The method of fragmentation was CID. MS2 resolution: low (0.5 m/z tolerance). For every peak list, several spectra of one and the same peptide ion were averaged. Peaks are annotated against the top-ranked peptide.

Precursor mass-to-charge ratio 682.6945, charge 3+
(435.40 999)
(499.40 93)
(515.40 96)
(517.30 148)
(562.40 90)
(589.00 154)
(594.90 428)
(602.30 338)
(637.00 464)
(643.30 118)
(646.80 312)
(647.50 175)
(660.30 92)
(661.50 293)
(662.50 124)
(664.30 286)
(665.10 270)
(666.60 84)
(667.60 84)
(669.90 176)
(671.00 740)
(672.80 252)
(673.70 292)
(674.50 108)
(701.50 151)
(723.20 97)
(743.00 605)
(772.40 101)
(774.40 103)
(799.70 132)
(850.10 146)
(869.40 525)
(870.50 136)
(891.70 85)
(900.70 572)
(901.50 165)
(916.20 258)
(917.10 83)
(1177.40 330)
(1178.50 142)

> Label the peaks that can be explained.
515.40 = y4; 602.30 = y5 +S; 701.50 = y6 +V; 772.40 = y7 +A; 869.40 = y8 +P; 435.40 = y8²⁺; 499.40 = y9²⁺ +K; 637.00 = y11²⁺ +C(cam)D; 743.00 = y13²⁺ +VL; 799.70 = y14²⁺ +L; 850.10 = y15²⁺ +T; 900.70 = y16²⁺ +T; 562.40 = b5; 661.50 = b6 +V; 774.40 = b7 +L; 1177.40 = b10 +C(cam)DK; 673.70 = b12²⁺ +PA; 723.20 = b13²⁺ +V; 891.70 = y16-H2O²⁺; 643.30 = b6-H2O; 662.50 = b6 iso1; 870.50 = y8 iso1; 1178.50 = b10 iso1

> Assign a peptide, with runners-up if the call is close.
VFTTLVLC(cam)DKPAVSENPR, high, 99%

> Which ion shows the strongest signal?
What appears at m/z 435.40 is y8²⁺, namely the last 8 residues (PAVSENPR), charge 2+.